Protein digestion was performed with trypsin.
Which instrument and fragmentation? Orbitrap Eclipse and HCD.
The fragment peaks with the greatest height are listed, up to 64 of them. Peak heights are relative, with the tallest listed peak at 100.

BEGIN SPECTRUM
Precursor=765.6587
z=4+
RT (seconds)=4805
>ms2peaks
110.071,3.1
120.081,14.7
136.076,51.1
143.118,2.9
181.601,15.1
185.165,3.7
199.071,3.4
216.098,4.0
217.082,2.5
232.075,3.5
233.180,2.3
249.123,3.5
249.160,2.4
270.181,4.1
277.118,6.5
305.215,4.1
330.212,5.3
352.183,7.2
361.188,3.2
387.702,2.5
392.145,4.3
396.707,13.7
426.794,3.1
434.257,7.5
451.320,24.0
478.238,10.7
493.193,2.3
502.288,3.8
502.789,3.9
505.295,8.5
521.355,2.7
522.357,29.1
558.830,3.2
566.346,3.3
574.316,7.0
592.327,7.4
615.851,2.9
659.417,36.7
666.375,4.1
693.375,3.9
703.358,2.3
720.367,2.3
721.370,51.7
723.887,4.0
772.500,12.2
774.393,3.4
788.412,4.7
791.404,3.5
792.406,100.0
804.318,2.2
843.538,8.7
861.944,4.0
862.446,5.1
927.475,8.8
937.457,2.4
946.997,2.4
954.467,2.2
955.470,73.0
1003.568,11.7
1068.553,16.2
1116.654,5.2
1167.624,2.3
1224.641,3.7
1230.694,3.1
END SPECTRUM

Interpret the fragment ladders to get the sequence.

The precursor is at m/z 765.6587, its charge is 4+, and its neutral mass is 3058.606 Da.

y-ion ladder, read starting at the C-terminus, from H2O plus a proton (19.018):
y1 451.320: +432.302 = K(+304.21)
y2 522.357: +71.037 = A
y3 659.417: +137.060 = H
y4 772.500: +113.083 = L/I
y5 843.538: +71.038 = A
y6 1003.568: +160.030 = C(+57.02)
y7 1116.654: +113.086 = L/I
y8 1230.694: +114.040 = N
From the last y ion up to MH+: 1828.92 = an open gap

b ions in order from the N-terminus, measured from a proton (1.007):
b1 434.257: +433.250 = E with the terminal +304.21
b2 505.295: +71.038 = A
b3 592.327: +87.032 = S
b4 721.370: +129.043 = E
b5 792.406: +71.036 = A
b6 955.470: +163.064 = Y
b7 1068.553: +113.083 = L/I
b8 1167.624: +99.071 = V
b9 1224.641: +57.017 = G

Joining the ladders at b 1224.641 and y 1230.694: 605.29 = an open gap

From these steps alone: [+304.2071]-EASEAYLVG<605.29>NLC[+57.0215]ALHAK[+304.2071]. Leu and Ile weigh the same, so both are written L.

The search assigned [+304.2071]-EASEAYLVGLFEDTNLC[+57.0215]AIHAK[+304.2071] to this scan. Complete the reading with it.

LFEDT accounts for the 605.29 gap (calc. 605.270).
The whole peptide comes to 3058.593 Da, against 3058.606 measured.

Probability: 0.99
Fragment matches:
792.41 b5
955.47 b6
721.37 b4
136.08 immonium Y
659.42 y3
522.36 y2
451.32 y1
1068.55 b7
120.08 immonium F
772.50 y4
1003.57 y6
927.48 a6
843.54 y5
505.30 b2
434.26 b1
592.33 b3
574.32 b3-H2O
277.12 int. FE
330.21 y3²⁺
1116.65 y7
862.45 y12²⁺ iso1
788.41 y11²⁺
392.15 int. FED
305.22 intact tag
270.18 int. LVG
666.38 y9²⁺
861.94 y12²⁺
723.89 y10²⁺
216.10 int. TN
502.79 y6²⁺ iso1
693.38 a4
502.29 y6²⁺
1224.64 b9
249.12 int. FE-CO
232.08 int. C[+57.0215]A
199.07 int. SE-H2O
774.39 b5-H2O
558.83 y7²⁺
110.07 immonium H
1230.69 y8
615.85 y8²⁺
217.08 int. SE
947.00 y14²⁺
937.46 b6-H2O
1167.62 b8
493.19 int. FEDT
703.36 b4-H2O